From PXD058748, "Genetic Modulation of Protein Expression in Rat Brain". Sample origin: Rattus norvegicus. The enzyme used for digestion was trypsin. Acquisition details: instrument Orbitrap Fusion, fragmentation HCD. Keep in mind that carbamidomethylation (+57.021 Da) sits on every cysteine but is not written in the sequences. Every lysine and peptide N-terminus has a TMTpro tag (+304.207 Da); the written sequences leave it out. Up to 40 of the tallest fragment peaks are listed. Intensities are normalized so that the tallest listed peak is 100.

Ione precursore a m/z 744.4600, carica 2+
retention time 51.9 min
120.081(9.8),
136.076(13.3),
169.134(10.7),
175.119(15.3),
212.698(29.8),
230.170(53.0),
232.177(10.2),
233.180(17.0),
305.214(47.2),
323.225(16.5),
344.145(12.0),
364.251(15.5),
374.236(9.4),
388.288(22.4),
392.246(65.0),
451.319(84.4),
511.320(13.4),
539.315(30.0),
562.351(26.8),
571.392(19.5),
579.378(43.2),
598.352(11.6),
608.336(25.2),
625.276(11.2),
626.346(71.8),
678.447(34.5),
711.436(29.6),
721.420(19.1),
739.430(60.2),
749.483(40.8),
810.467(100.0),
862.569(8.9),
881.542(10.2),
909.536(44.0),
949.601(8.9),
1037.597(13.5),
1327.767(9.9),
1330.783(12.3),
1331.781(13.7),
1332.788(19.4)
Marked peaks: 120.081: immonium F | 305.214: intact tag | 364.251: a_1 | 392.246: b_1 | 451.319: y_1 | 511.320: a_2 | 539.315: b_2 | 562.351: y_2-NH3 | 579.378: y_2 | 598.352: a_3 | 608.336: b_3-H2O | 626.346: b_3 | 678.447: y_3 | 711.436: a_4 | 721.420: b_4-H2O | 739.430: b_4 | 749.483: y_4 | 810.467: b_5 | 862.569: y_5 | 881.542: a_6 | 909.536: b_6 | 949.601: y_6 | 1037.597: b_7
Top candidate: SFSIAVQK
Est. probability: 0.99
Next best: -
Modifications: only the fixed ones; Theoretical neutral mass: 1486.9005 Da; Error: +3.3 ppm; Share of listed intensity explained: 73%; From protein: Exocyst complex component 6 (Exoc6, O54923); Position in protein: 227-234; Taxon: Rattus norvegicus; Precursor neutral mass: 1486.905 Da